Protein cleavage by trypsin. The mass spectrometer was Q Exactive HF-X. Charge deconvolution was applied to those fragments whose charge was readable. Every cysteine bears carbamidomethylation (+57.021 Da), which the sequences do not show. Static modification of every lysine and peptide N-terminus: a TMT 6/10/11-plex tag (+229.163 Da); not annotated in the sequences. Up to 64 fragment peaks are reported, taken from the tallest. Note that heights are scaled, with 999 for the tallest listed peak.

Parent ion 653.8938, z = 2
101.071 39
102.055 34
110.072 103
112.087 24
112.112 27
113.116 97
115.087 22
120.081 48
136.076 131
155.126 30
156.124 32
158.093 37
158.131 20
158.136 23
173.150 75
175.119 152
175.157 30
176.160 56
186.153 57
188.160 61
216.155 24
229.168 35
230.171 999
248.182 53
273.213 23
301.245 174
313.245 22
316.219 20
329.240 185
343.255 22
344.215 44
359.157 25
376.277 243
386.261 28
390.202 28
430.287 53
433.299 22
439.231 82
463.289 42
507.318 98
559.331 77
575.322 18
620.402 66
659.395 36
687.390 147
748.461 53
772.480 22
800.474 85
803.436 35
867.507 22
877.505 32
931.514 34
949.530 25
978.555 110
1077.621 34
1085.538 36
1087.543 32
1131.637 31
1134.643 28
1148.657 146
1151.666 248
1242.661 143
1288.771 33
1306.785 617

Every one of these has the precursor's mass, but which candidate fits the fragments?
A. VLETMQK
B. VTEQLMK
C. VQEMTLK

Which one? B, VTEQLMK. Tally of matched b and y ions: 4 for A, 12 for B and 4 for C.

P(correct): 99%
Ions assigned: 376.277 = y1+ | 507.318 = y2+ | 620.402 = y3+ | 748.461 = y4+ | 877.505 = y5+ | 978.555 = y6+ | 329.240 = b1+ | 430.287 = b2+ | 559.331 = b3+ | 687.390 = b4+ | 800.474 = b5+ | 931.514 = b6+ | 301.245 = a1+ | 659.395 = a4+ | 772.480 = a5+ | 1306.785 = parent+ | 359.157 = internal TEQ | 101.071 = imm(Q) | 102.055 = imm(E) | 230.171 = cleaved tag